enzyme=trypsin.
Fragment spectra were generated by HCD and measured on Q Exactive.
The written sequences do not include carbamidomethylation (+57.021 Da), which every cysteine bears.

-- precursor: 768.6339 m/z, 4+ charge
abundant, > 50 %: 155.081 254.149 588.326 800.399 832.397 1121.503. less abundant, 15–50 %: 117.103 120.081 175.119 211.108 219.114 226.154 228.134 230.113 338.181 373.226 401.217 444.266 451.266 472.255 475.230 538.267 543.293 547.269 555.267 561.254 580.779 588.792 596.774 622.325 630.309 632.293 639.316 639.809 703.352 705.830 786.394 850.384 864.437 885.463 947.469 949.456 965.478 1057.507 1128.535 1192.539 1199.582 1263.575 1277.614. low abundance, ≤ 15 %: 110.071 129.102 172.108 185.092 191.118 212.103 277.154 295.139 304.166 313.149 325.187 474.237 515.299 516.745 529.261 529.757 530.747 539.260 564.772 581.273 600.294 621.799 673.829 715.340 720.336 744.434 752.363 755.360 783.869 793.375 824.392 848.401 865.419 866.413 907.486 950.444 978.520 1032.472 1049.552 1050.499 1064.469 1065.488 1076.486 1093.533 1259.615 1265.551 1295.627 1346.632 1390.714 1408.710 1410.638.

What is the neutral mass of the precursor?
The value is 3070.506 Da, the product of (m/z − 1.00728) and 4.

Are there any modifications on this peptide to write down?
Yes. What should be reported: oxidation on M24.

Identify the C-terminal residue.
Residue: arginine (R).

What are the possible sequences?
VQSGIHGNATQTTIPGVFAAGDVM(+15.99)DHIYR
Confidence: confident

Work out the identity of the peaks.
110.071 is Imm-H; 120.081 is Imm-F; 155.081 is internal PG; 175.119 is y_1; 191.118 is internal FA-28; 211.108 is b_2-17; 212.103 is internal TQ-18; 219.114 is internal FA; 228.134 is b_2; 230.113 is internal TQ; 254.149 is internal PGV; 277.154 is internal IY; 304.166 is internal GVF; 338.181 is y_2; 401.217 is internal PGVF; 451.266 is y_3; 472.255 is internal PGVFA; 474.237 is b_10-18^2; 475.230 is y_7^2; 538.267 is b_11-18^2; 543.293 is internal PGVFAA; 547.269 is b_11^2; 555.267 is y_15^3; 561.254 is y_9^2; 564.772 is y_10-64^2; 588.326 is y_4; 588.792 is b_12-18^2; 596.774 is y_10^2; 600.294 is y_11-64^2; 622.325 is b_6; 632.293 is y_11^2; 639.316 is b_13-18^2; 639.809 is b_13-17^2; 673.829 is y_12-64^2; 703.352 is y_5; 705.830 is y_12^2; 755.360 is y_13^2; 783.869 is y_14^2; 800.399 is y_15-64^2; 832.397 is y_15^2; 850.384 is y_6; 864.437 is b_9; 947.469 is b_10-18; 949.456 is y_7; 965.478 is b_10; 1057.507 is y_9-64; 1064.469 is y_8; 1093.533 is b_11; 1121.503 is y_9; 1128.535 is y_10-64; 1192.539 is y_10; 1199.582 is y_11-64; 1263.575 is y_11; 1277.614 is b_13-18; 1295.627 is b_13; 1390.714 is b_14-18; 1408.710 is b_14; 1410.638 is y_12

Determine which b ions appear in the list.
b2, b6, b9, b10, b11, b13 and b14.